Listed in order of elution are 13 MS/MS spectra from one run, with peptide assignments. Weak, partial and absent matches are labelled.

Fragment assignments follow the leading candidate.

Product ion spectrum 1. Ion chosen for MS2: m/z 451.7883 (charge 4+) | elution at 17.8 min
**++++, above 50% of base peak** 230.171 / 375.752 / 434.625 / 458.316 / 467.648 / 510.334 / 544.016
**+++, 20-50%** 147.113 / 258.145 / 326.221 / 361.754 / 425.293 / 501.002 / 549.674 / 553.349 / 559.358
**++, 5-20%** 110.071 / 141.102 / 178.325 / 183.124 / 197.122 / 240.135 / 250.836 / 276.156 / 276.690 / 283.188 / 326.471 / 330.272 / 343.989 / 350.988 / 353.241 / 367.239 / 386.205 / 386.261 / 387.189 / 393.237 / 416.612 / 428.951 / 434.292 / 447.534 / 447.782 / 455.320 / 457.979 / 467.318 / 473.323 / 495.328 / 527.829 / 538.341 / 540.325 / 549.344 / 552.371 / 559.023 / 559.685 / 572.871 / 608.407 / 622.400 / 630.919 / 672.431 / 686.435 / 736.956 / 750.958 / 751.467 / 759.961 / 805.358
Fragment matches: none made
Likeliest peptide: none found

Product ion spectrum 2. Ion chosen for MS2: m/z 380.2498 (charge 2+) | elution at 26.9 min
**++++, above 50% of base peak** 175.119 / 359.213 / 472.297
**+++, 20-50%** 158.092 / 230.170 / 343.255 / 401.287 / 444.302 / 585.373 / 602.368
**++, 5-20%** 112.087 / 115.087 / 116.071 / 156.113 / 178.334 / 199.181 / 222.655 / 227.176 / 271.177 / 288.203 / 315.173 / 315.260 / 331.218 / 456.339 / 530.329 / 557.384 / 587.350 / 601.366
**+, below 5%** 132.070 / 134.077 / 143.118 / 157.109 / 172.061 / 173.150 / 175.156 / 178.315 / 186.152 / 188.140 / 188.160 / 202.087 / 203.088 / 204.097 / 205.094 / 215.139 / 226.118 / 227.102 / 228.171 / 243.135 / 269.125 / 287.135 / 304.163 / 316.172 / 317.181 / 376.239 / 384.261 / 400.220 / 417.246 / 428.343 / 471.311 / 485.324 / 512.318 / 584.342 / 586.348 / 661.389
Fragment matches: none made
Likeliest peptide: unassigned

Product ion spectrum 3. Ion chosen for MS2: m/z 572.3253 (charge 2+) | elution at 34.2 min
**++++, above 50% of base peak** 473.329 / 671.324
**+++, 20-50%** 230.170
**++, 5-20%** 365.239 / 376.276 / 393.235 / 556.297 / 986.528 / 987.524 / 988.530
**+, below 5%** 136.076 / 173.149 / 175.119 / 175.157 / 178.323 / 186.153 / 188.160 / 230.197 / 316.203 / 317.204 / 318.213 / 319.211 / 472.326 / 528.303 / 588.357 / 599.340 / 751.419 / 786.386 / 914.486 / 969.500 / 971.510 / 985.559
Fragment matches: none made
Likeliest peptide: no peptide assigned

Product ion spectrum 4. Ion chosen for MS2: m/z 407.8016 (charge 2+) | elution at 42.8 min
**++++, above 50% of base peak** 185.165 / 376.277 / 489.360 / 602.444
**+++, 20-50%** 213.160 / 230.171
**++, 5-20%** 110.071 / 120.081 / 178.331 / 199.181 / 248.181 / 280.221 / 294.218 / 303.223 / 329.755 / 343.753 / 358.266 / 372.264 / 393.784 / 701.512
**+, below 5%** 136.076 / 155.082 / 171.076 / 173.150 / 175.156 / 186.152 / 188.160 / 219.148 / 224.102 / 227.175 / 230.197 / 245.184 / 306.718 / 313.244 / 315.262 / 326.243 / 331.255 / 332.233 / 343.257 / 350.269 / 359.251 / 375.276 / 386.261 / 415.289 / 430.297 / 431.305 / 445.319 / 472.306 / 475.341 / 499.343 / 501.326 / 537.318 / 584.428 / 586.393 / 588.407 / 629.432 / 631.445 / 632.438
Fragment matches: none made
Likeliest peptide: no confident match

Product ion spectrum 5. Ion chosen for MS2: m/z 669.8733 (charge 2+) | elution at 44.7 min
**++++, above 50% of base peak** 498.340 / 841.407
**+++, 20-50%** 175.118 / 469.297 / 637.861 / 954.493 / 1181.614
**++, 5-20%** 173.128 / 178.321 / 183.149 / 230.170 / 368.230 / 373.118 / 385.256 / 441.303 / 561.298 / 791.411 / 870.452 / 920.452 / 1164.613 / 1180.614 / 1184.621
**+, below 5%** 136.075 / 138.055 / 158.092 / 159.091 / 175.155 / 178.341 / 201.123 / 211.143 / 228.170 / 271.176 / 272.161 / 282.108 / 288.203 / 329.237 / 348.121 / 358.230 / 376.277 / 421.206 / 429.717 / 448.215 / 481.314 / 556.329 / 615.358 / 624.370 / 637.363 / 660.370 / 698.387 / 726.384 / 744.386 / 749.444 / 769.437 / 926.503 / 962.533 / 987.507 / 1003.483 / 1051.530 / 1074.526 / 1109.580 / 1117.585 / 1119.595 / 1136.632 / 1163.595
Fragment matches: 175.12 y1; 288.20 y2; 385.26 y3; 698.39 y6; 358.23 b1; 954.49 b6; 1051.53 b7; 1164.61 b8; 158.09 y1-NH3; 271.18 y2-NH3; 368.23 y3-NH3; 1136.63 a8; 159.09 imm(W); 230.17 tag ion
Likeliest peptide: (+229.16)-QPWPSEPLR [low]

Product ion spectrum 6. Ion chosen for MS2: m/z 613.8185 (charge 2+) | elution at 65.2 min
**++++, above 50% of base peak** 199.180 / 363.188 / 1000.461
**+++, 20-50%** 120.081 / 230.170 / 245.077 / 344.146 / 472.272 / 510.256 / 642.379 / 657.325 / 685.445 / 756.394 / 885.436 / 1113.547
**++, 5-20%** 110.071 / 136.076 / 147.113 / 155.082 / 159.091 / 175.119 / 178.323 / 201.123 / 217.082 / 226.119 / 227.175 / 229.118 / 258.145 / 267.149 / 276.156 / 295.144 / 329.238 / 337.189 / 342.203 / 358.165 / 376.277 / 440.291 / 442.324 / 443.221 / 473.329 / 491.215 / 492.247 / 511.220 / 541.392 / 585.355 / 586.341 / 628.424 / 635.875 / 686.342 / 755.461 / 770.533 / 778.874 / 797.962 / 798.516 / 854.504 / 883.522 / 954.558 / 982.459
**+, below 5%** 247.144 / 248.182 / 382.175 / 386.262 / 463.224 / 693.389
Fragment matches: none made
Likeliest peptide: unknown

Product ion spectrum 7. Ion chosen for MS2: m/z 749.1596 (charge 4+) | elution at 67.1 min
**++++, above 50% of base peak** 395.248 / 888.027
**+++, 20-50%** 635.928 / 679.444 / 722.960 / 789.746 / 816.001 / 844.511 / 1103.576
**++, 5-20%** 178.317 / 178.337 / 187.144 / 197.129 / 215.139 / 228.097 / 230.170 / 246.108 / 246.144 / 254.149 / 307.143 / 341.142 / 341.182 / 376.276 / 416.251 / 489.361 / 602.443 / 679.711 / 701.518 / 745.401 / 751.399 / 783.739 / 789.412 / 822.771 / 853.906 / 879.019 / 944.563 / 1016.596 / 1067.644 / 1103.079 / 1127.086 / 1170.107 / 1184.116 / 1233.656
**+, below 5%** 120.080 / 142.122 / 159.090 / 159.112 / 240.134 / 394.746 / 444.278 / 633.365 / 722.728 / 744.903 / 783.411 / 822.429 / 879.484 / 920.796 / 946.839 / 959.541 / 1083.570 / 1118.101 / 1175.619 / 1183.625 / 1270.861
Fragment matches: none made
Likeliest peptide: no peptide assigned

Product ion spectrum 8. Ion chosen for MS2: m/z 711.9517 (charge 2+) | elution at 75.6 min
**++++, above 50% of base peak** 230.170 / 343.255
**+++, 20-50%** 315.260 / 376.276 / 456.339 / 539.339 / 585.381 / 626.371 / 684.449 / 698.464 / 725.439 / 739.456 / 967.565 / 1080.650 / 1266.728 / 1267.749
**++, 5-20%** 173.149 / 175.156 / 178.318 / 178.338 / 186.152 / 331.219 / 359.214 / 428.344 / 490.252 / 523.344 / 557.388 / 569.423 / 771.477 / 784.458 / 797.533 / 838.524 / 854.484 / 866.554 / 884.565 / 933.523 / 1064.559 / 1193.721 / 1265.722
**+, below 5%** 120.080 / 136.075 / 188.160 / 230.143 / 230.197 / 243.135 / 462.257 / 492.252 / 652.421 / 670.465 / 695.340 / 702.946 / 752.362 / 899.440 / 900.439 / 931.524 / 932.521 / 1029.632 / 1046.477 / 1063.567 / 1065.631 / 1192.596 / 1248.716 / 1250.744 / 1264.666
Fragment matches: 376.28 y1; 539.34 y2; 626.37 y3; 725.44 y4; 838.52 y5; 967.57 y6; 1080.65 y7; 343.26 b1; 456.34 b2; 585.38 b3; 698.46 b4; 797.53 b5; 884.57 b6; 866.55 b6-H2O; 315.26 a1; 428.34 a2; 557.39 a3; 702.95 precursor-H2O^2+; 243.14 internal LE; 136.08 imm(Y); 230.17 tag ion
Likeliest peptide: (+229.16)-LLEIVSYK(+229.16) [high]
Modified residues: a TMT 6/10/11-plex tag on the N-terminus and a TMT 6/10/11-plex tag on K8
Intensity explained: 64%
Bonds covered: 7 of 7
Taxon: Homo sapiens
Order not shown by the fragments: none
Likely also present: (+229.16)-ILIDSIYK(+229.16) (2+), giving 569.42 b3; 652.42 y3; 684.45 b4; 739.46 y4; 771.48 b5; 854.48 y5

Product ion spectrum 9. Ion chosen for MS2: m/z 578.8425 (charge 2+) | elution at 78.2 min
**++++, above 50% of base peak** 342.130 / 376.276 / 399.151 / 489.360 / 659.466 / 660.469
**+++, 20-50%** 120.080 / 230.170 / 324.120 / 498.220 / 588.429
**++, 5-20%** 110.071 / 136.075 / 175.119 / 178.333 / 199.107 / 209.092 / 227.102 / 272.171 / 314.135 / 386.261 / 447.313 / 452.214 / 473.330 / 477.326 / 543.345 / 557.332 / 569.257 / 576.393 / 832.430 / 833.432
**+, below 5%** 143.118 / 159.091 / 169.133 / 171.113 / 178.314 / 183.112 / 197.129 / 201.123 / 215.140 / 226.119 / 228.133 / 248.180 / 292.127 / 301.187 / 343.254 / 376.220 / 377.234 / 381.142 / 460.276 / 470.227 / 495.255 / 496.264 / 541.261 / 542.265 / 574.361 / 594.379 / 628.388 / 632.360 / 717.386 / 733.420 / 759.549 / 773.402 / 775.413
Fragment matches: none made
Likeliest peptide: none found

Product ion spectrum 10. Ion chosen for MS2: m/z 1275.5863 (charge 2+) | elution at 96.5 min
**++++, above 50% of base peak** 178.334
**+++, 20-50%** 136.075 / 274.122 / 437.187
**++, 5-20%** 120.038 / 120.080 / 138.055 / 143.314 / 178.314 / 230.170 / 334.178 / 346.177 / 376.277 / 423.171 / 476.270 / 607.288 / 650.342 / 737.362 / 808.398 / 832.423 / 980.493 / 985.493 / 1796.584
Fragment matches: none made
Likeliest peptide: unknown

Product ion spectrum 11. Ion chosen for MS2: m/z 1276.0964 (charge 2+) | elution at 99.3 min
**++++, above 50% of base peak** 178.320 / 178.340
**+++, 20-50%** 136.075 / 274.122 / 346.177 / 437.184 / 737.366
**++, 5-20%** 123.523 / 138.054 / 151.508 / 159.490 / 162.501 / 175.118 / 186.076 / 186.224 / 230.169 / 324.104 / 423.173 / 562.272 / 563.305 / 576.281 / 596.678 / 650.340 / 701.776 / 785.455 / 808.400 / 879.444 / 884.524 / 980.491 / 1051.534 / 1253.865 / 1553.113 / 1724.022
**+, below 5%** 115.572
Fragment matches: none made
Likeliest peptide: unidentified

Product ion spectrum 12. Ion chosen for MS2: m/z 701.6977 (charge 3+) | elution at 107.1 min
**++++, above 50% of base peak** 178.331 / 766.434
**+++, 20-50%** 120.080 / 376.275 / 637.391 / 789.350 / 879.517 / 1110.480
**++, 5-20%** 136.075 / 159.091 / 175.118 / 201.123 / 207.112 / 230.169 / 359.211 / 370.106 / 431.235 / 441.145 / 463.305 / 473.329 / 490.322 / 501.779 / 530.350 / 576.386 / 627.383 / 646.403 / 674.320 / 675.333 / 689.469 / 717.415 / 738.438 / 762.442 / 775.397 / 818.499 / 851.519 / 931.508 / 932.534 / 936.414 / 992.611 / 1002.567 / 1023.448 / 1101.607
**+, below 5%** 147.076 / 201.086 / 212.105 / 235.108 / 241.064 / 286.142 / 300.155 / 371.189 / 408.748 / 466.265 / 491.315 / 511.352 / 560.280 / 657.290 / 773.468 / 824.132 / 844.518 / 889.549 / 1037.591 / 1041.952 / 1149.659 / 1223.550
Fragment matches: none made
Likeliest peptide: not identified

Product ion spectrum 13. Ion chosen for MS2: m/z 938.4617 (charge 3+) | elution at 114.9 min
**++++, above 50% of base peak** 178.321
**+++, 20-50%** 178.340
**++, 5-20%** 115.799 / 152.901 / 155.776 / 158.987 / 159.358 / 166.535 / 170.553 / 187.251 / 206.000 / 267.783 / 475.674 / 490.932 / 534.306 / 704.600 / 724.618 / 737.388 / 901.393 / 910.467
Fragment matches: none made
Likeliest peptide: no confident match

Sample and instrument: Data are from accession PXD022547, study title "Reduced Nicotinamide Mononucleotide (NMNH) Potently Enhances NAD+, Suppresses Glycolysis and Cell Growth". The sample material stems from Homo sapiens. Experimental condition: material: cultured cells. The proteins underwent trypsin digestion. Setup: Orbitrap Fusion Lumos, HCD.